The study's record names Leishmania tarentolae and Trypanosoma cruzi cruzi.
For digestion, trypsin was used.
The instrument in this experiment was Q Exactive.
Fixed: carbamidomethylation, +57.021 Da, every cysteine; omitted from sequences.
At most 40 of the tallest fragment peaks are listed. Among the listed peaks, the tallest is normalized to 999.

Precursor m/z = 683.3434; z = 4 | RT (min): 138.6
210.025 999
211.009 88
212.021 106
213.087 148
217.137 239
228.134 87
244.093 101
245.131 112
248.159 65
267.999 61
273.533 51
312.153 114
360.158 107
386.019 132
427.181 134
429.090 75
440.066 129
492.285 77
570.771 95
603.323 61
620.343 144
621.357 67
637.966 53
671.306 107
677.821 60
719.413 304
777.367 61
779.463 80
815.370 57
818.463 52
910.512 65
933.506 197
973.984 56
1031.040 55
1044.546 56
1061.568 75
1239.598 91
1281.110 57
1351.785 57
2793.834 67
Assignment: IMDPDVISVDHYNVAQDVVQMLTK (confidence 90%)
Modified residues: none | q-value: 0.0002 | Observed mass: 2729.344 Da | Order not shown by the fragments: I1-M2, P4-V6, S8-A15, D17-V18, M21-L22, T23-K24
Annotation: {"217.137": "a2", "245.131": "b2", "248.159": "y2", "312.153": "internal-PDV", "360.158": "b3", "427.181": "internal-DPDV", "492.285": "y4", "620.343": "y5", "671.306": "b6", "719.413": "y6", "933.506": "y8", "973.984": "y17 2+", "1044.546": "y9-NH3", "1061.568": "y9"}